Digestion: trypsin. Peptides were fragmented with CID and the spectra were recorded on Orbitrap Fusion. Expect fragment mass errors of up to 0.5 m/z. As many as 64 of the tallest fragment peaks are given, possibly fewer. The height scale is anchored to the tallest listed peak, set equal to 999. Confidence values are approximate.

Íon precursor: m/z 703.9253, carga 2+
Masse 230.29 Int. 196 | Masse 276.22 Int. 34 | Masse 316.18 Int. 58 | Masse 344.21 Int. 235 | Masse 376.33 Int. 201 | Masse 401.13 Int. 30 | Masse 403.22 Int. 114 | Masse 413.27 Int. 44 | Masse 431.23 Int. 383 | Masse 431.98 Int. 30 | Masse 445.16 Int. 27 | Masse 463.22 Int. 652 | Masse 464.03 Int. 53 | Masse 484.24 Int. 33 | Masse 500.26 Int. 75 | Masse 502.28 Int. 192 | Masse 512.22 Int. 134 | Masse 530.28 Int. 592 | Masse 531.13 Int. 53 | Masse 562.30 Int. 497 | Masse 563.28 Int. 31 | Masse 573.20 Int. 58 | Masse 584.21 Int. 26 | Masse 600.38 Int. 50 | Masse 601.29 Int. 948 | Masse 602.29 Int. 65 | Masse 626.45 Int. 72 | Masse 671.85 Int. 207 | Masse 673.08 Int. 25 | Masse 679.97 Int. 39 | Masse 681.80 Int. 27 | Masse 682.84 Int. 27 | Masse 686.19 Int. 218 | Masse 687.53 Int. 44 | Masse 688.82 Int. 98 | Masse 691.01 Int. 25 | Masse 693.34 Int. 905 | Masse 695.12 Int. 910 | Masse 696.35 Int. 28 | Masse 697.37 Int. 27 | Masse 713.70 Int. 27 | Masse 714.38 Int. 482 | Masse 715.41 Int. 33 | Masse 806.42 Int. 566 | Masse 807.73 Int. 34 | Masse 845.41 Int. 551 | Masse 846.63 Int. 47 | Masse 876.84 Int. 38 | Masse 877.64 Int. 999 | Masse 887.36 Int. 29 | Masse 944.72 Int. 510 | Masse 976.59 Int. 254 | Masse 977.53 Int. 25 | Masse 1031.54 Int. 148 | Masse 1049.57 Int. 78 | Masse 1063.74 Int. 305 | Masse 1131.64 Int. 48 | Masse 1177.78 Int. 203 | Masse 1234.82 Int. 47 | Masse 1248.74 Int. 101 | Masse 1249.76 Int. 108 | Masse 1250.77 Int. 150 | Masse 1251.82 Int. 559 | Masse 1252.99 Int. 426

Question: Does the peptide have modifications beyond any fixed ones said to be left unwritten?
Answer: Yes (a TMT 6/10/11-plex tag on the N-terminus and a TMT 6/10/11-plex tag on K9).

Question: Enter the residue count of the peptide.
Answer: Residue count: 9.

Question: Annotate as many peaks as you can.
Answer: y(1) at 376.33 | y(2) at 463.22 | y(3) at 562.30 | y(4) at 693.34 | y(5) at 806.42 | y(6) at 877.64 | y(7) at 976.59 | y(8) at 1063.74 | b(1) at 344.21 | b(2) at 431.23 | b(3) at 530.28 | b(4) at 601.29 | b(5) at 714.38 | b(6) at 845.41 | b(8) at 1031.54 | b(2)-H2O at 413.27 | b(3)-H2O at 512.22 | b(4)-NH3 at 584.21 | a(1) at 316.18 | a(2) at 403.22 | a(3) at 502.28 | parent-H2O++ at 695.12 | y(2) M+1 at 464.03 | b(3) M+1 at 531.13 | y(3) M+1 at 563.28 | b(4) M+1 at 602.29 | b(5) M+1 at 715.41 | y(7) M+1 at 977.53

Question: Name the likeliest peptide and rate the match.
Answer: (+229.16)-NSVAIMVSK(+229.16), probability 99%

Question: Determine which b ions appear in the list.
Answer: b1, b2, b3, b4, b5, b6 and b8.

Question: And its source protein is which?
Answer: S-adenosyl-L-methionine-dependent methyltransferases superfamily protein (PAPYR_4433, A0ABQ8UN05), residues 829 to 837.